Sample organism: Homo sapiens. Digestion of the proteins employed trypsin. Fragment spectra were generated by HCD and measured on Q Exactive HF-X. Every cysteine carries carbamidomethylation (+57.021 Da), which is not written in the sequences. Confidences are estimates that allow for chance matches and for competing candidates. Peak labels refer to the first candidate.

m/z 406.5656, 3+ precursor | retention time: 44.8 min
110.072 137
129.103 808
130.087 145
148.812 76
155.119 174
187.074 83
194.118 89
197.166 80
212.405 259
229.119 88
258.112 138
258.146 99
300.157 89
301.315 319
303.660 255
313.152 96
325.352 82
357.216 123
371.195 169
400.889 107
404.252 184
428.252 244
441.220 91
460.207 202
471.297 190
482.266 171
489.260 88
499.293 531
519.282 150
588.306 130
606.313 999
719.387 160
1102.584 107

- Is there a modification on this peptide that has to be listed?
  No, nothing to report.

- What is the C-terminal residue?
  The residue is lysine (K).

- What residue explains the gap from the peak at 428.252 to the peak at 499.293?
  The observed gap, 71.041, agrees with the residue mass of alanine (A), 71.037.

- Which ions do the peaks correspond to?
  y1-H2O: 129.103
y1-NH3: 130.087
int(DA): 187.074
y3-NH3^2: 194.118
int(ID): 229.119
int(DAA): 258.112
y2-H2O: 258.146
int(IDA): 300.157
y5^2: 303.660
b3: 357.216
int(IDAA): 371.195
precursor-NH3^3: 400.889
y3: 404.252
b4: 428.252
int(SDKE): 460.207
a5: 471.297
b5-NH3: 482.266
b5: 499.293
y4: 519.282
y5-H2O: 588.306
y5: 606.313

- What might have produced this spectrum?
  KIDAAISDKEK (0.99)